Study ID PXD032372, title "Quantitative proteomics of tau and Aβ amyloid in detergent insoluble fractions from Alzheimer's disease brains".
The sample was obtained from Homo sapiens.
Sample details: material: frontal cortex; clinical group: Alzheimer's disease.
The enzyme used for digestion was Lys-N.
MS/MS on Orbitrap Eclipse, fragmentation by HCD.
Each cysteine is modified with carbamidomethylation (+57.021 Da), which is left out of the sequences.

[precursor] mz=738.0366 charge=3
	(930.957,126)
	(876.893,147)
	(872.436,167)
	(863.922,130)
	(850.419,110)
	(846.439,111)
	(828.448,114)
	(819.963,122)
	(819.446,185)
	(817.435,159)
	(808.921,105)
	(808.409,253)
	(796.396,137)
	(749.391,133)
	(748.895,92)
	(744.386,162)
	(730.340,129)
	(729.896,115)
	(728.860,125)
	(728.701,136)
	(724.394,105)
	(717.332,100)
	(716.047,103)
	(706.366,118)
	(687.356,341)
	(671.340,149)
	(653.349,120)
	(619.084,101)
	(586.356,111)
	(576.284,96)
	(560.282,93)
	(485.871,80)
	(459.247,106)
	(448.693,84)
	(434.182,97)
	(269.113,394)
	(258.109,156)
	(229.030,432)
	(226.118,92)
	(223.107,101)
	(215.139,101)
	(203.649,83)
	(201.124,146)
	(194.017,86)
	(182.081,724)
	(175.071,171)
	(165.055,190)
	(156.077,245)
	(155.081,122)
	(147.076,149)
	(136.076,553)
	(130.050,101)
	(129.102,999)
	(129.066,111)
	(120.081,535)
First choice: KSKELTTEIDNNIEQISSY
Conf.: 90%
PTMs: none
Molecular formula: C94H154N24O37
Theoretical neutral mass: 2211.0907 Da
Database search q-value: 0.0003
Source protein: Keratin, type I cytoskeletal 10 (KRT10, P13645)
Location: 343-361
Organism: Homo sapiens
Measured neutral mass: 2211.088 Da
Annotation: 136.076 = imm. Y, 182.081 = y1, 269.113 = y2, 459.247 = b8(2+), 586.356 = b5, 687.356 = b12(2+), 808.409 = b14(2+), 863.922 = b15-NH3(2+), 872.436 = b15(2+)